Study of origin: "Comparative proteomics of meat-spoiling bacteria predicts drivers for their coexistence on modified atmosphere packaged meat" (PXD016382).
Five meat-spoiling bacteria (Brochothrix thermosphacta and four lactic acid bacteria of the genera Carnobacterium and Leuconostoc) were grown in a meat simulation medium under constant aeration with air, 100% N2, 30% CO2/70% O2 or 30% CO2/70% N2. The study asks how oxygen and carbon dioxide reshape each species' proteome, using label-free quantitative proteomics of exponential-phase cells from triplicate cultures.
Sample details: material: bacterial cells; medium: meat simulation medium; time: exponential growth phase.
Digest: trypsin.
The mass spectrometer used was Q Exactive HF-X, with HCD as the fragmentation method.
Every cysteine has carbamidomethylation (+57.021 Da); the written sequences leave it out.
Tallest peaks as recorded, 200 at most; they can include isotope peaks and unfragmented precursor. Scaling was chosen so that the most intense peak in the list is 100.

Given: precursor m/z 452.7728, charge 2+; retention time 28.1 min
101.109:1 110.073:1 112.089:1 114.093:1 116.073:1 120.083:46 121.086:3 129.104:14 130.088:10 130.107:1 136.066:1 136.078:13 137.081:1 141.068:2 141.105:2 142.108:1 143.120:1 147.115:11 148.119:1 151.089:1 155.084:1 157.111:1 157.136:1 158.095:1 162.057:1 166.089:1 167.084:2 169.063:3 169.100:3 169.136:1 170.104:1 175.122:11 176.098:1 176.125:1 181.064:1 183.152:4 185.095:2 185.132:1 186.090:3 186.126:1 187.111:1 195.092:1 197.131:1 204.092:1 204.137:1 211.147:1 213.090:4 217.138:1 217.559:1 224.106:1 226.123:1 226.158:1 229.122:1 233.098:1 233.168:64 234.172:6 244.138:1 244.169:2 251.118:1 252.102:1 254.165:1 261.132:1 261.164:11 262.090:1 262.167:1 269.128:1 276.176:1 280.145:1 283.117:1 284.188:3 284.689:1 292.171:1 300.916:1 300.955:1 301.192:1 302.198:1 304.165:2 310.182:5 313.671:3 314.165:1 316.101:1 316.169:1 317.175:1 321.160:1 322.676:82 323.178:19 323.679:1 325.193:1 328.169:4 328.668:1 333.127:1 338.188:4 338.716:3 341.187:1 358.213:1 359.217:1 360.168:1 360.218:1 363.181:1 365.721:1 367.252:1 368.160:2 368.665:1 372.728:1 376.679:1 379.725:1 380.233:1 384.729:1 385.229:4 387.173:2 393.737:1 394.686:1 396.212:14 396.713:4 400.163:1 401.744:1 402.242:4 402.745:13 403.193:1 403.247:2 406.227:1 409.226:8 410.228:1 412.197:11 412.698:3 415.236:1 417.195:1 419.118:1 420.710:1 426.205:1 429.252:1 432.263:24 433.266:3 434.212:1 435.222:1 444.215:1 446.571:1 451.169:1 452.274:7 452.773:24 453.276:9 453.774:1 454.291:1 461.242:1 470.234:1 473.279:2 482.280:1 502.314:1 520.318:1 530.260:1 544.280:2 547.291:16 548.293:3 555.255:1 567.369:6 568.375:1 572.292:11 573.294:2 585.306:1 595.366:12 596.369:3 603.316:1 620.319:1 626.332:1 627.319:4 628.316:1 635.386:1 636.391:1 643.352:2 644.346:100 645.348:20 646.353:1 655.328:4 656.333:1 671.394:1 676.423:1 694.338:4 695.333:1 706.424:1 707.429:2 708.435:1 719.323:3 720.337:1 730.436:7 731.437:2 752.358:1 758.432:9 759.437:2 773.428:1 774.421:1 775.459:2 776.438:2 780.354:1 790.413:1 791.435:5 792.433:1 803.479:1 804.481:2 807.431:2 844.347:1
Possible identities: {"LDRPIYK": "highly likely, 90%"}
Monoisotopic mass: 903.5178 Da | Error: +14.6 ppm | Bonds covered: 5 of 6 | Residues the ladder does not order: L1-D2
Explained peaks: y1 +K = 147.12, y2 +Y = 310.18, y4 +PI = 520.32, y5 +R = 676.42, y5^2 = 338.72, b2 +LD = 229.12, b3 +R = 385.23, b4 +P = 482.28, b5 +I = 595.37, b6 +Y = 758.43, y1-H2O = 129.10, y1-NH3 = 130.09, y2-H2O = 292.17, y4-H2O = 502.31, y6-NH3 = 774.42, a5 = 567.37, a6 = 730.44, parent^2 = 452.77, imm. K = 101.11, imm. R-NH3 = 112.09, imm. Y = 136.08, y1-H2O+i = 130.11, imm. Y+i = 137.08, y1+i = 148.12, parent^2+i = 453.28, parent^2+2i = 453.77, a5+i = 568.38, b5+i = 596.37, a6+i = 731.44, b6+i = 759.44